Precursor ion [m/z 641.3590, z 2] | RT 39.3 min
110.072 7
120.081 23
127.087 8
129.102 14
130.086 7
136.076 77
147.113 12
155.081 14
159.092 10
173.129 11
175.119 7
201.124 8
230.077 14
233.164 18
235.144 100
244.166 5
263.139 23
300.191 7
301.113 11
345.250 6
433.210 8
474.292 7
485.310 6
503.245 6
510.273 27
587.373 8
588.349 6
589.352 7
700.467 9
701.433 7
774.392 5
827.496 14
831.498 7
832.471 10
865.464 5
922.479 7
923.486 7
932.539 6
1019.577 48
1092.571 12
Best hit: YVSTMILEVVK
How sure: 99%
Share of listed intensity explained: 56%; Bonds covered: 8 of 10; Species: Homo sapiens; Order not shown by the fragments: Y1-V2
Peaks accounted for: 129.102 (y1-H2O) | 130.086 (y1-NH3) | 136.076 (imm. Y) | 147.113 (y1) | 235.144 (a2) | 263.139 (b2) | 345.250 (y3) | 433.210 (b4-H2O) | 474.292 (y4) | 587.373 (y5) | 700.467 (y6) | 831.498 (y7) | 932.539 (y8) | 1019.577 (y9)

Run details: The sample was prepared from Homo sapiens. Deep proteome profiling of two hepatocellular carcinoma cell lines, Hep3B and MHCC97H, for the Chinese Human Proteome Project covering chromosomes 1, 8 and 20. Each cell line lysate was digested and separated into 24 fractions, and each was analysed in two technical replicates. The sample: run type: fraction series; strain: Hep3B; material: cells; health: hepatocellular carcinoma; method: Q Exactive, data-dependent LC-MS/MS; fraction: fraction 13. The fragments were produced by HCD.